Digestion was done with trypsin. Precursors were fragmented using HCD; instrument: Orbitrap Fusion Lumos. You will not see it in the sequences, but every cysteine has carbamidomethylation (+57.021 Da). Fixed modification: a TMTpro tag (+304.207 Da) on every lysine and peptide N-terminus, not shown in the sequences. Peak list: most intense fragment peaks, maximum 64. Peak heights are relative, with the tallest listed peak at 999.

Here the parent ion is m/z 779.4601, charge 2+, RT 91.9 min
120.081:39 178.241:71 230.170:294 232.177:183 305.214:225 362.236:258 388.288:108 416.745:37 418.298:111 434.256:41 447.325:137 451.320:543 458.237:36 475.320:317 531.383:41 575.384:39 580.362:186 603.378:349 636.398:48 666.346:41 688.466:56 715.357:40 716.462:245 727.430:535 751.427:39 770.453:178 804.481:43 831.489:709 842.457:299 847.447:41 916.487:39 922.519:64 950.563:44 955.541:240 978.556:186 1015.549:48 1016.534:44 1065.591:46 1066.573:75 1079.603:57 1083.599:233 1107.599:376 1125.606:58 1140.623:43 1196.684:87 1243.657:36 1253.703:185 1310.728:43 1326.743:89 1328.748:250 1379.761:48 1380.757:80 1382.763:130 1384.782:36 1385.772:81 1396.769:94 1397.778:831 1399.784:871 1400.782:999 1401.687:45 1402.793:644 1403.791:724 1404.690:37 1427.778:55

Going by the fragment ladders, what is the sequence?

The precursor appears at m/z 779.4601 with charge 2+; its neutral mass is 1556.906 Da.

y ions, from the C-terminus, starting at water plus a proton (19.018):
y1 451.320: +432.302 = K(+304.21)
y2 580.362: +129.042 = E
y3 727.430: +147.068 = F
y4 842.457: +115.027 = D
y5 955.541: +113.084 = L/I
y6 1083.599: +128.058 = Q
y7 1196.684: +113.085 = L/I
From the last y ion to the whole peptide (MH+): 361.23 = G with the terminal +304.21

Start at 1.007 (a proton) and follow the b series from the N-terminus:
b1 362.236: +361.229 = G with the terminal +304.21
b2 475.320: +113.084 = L/I
b3 603.378: +128.058 = Q
b4 716.462: +113.084 = L/I
b5 831.489: +115.027 = D
b6 978.556: +147.067 = F
b7 1107.599: +129.043 = E
MH+ minus water minus the last b ion: 432.30 = K(+304.21)

The matched sequence, GIQLDFEK, has a theoretical mass of 1556.906 Da. The ladders do not distinguish L from I.

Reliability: 99%
Fragment matches: [(451.32, "y1+"), (580.36, "y2+"), (727.43, "y3+"), (842.46, "y4+"), (955.54, "y5+"), (1083.60, "y6+"), (1196.68, "y7+"), (362.24, "b1+"), (475.32, "b2+"), (603.38, "b3+"), (716.46, "b4+"), (831.49, "b5+"), (978.56, "b6+"), (1107.60, "b7+"), (1065.59, "y6-H2O+"), (1066.57, "y6-NH3+"), (447.33, "a2+"), (575.38, "a3+"), (688.47, "a4+"), (950.56, "a6+"), (1079.60, "a7+"), (770.45, "precursor-H2O++"), (120.08, "imm(F)"), (305.21, "cleaved tag")]